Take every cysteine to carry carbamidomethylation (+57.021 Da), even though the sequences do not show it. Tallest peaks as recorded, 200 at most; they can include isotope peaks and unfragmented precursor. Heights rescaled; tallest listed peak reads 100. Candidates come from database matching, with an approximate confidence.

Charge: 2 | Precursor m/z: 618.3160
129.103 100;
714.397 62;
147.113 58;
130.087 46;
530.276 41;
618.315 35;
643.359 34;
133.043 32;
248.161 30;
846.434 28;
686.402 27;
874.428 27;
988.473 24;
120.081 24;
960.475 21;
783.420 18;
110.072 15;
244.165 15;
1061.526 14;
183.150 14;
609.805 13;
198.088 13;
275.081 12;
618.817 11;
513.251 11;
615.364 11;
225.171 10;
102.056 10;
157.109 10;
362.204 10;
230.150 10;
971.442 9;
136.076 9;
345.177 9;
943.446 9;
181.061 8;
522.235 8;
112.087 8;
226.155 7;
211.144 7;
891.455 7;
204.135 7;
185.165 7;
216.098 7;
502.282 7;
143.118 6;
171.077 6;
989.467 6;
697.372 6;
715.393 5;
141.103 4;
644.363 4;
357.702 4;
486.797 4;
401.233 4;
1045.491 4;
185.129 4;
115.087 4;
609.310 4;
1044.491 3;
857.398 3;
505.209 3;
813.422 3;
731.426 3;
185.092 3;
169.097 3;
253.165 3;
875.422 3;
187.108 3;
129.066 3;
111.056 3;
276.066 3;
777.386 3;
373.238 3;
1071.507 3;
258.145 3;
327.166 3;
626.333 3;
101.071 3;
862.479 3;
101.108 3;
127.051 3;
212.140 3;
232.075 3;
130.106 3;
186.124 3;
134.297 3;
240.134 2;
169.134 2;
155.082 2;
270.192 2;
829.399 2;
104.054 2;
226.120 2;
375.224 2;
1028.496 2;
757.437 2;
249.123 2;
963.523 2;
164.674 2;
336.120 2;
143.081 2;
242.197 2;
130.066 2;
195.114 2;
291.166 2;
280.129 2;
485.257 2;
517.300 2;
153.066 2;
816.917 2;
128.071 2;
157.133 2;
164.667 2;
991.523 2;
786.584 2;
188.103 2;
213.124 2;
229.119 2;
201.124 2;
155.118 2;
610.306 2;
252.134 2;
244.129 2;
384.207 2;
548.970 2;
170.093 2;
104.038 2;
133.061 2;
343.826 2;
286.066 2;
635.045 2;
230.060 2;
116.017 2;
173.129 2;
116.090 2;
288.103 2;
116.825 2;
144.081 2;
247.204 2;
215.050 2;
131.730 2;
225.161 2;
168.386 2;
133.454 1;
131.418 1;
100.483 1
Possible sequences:
* RLMELACNTK, 99%
Modified residues: only the fixed ones
Chemical formula: C50H90N16O16S2
Observed mass: 1234.617 Da
Stretches of unproven order: R1-L2
Explained peaks:
K immonium	101.108
E immonium	102.056
M immonium	104.054
R-NH3 immonium	112.087
y1-H2O	129.103
y1-NH3	130.087
y1-H2O+i	130.106
C(cam) immonium	133.043
y1	147.113
internal LA-CO	157.133
internal LA	185.129
internal NT-CO	188.103
internal NT-H2O	198.088
internal NT	216.098
y2-H2O	230.150
internal AC	232.075
a2	242.197
y2	248.161
b2-NH3	253.165
b2	270.192
internal CN	275.081
y3-NH3	345.177
b6^2	357.702
y3	362.204
a3	373.238
b3-NH3	384.207
b3	401.233
a4	502.282
y4-NH3	505.209
b4-NH3	513.251
y4	522.235
b4	530.276
p-H2O^2	609.310
p-NH3^2	609.805
p-NH3^2+i	610.306
a5	615.364
p^2	618.315
p^2+i	618.817
b5-NH3	626.333
b5	643.359
b5+i	644.363
a6	686.402
b6-NH3	697.372
b6	714.397
a7	846.434
b7-NH3	857.398
b7	874.428
a8	960.475
b8-NH3	971.442
b8	988.473
b9-H2O	1071.507

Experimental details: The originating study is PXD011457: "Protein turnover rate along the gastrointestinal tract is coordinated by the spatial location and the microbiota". Source organism: Mus musculus. Recorded for this sample: fraction: SAX fraction pH 11. Enzyme used for proteolysis: trypsin. Which fragmentation method? HCD.